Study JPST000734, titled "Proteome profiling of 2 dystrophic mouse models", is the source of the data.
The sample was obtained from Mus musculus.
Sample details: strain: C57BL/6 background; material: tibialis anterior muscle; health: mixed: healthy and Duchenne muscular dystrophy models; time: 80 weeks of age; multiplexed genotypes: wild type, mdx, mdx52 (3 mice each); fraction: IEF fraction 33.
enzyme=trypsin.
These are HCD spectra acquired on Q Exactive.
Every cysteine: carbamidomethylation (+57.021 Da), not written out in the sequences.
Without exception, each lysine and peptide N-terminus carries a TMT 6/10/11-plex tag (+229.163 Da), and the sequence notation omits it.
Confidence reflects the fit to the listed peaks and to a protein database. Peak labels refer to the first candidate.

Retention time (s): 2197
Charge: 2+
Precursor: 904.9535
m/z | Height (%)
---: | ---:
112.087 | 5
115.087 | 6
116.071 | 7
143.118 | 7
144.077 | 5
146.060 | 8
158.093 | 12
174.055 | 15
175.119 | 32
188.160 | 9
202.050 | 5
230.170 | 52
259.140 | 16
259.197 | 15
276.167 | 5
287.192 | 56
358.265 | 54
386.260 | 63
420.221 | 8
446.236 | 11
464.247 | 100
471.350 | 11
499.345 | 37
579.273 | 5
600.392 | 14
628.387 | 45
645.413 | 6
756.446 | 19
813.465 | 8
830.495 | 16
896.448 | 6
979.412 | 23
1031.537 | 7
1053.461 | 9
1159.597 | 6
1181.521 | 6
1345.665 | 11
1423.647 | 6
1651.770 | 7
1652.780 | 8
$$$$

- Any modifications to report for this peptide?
  Yes, dioxidation on W7.

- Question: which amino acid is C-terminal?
  Arginine, i.e. R.

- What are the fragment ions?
  464.247 is y4, 386.260 is b2, 287.192 is b1, 358.265 is a2, 230.170 is whole tag, 628.387 is b4, 499.345 is b3, 175.119 is y1, 979.412 is y8-NH3, 756.446 is b5, 259.140 is y2-NH3, 259.197 is a1, 600.392 is a4, 158.093 is y1-NH3, 1345.665 is b10, 471.350 is a3, 446.236 is y4-H2O, 1053.461 is y9, 813.465 is b6, 1031.537 is b7, 1423.647 is y12, 1181.521 is y10, 896.448 is precursor-NH3 2+, 1159.597 is b8, 579.273 is y5, 276.167 is y2, 112.087 is R-NH3 immonium

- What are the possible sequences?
  GVLEQGW[+31.9898]QADSTTR
Confidence: 90%

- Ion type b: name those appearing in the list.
  b1, b2, b3, b4, b5, b6, b7, b8 and b10.